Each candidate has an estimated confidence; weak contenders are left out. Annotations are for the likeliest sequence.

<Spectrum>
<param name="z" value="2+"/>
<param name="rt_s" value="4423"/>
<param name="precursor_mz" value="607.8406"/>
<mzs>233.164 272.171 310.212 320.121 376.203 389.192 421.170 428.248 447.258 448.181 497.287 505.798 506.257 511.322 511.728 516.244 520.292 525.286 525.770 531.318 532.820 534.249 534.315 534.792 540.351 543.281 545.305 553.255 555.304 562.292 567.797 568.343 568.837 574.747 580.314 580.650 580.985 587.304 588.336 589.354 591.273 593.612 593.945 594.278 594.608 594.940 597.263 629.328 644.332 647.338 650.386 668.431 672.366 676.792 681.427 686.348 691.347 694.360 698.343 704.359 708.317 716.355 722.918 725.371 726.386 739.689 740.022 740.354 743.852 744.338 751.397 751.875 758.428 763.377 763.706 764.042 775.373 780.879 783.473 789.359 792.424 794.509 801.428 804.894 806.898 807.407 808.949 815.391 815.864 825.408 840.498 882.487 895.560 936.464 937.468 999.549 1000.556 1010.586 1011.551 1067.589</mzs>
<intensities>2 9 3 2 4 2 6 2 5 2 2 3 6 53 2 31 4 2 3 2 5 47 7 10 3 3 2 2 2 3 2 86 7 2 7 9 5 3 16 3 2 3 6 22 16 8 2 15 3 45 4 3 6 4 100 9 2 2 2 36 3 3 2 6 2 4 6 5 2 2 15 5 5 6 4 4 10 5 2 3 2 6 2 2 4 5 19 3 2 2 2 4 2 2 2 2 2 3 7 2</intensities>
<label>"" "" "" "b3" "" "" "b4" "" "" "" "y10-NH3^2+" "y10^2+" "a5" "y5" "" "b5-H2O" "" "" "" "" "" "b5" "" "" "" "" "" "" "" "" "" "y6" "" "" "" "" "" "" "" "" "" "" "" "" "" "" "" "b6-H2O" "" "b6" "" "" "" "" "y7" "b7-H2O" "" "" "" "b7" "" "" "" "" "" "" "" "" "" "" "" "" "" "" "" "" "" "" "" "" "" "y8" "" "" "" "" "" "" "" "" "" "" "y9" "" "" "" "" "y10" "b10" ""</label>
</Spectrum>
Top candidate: GFDTIIGPPLGK, 0.99
Precursor error: -3.3 ppm | Bonds covered: 7 of 11 | Observed mass: 1213.667 Da

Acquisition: Digest: trypsin. The mass spectrometer used was LTQ Orbitrap Velos, with CID as the fragmentation method.